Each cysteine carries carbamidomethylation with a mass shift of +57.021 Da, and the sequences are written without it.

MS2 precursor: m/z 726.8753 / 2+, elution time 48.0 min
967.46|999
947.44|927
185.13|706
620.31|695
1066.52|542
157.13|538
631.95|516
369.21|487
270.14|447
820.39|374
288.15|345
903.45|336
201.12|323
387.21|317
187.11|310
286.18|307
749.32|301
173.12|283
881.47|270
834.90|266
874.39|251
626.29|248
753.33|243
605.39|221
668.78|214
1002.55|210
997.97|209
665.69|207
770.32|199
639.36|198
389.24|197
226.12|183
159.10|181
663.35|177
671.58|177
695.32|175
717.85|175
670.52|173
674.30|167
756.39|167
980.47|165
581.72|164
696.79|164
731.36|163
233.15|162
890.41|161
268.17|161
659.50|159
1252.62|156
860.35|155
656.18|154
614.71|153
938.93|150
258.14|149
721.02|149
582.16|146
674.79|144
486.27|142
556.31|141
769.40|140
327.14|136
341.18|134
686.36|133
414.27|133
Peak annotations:
620.31 y6
820.39 y8
967.46 y9
1066.52 y10
1252.62 y12
288.15 b3
556.31 y6-CH4SO
756.39 y8-CH4SO
270.14 b3-H2O
369.21 b4-H2O
268.17 SVV-H2O internal
286.18 SVV internal
What it could be:
  SLSVVFAEPSAAM(+15.99)K	90%
Mods: oxidation on M13
Molecular formula: C64H105N15O21S
Calculated monoisotopic mass: 1451.7330 Da
Mass error: +2.1 ppm
Explained intensity: 29%
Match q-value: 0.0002
Protein's organism: Toxoplasma gondii
Measured neutral mass: 1451.736 Da
Stretches of unproven order: S1-L2, A7-E8, P9-K14

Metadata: Sample source (organism): Toxoplasma gondii ME49. Proximity-labelling proteomics in Toxoplasma gondii to map protein neighbourhoods of the inner conoid. CF5-TurboID samples were compared with cytosolic TurboID controls, and N- and C-terminal ICAT TurboID fusions were compared with matching controls, with two to three biological replicates each. Recorded for this sample: extract: streptavidin enrichment of biotinylated proteins, in-gel tryptic digest. enzyme=trypsin.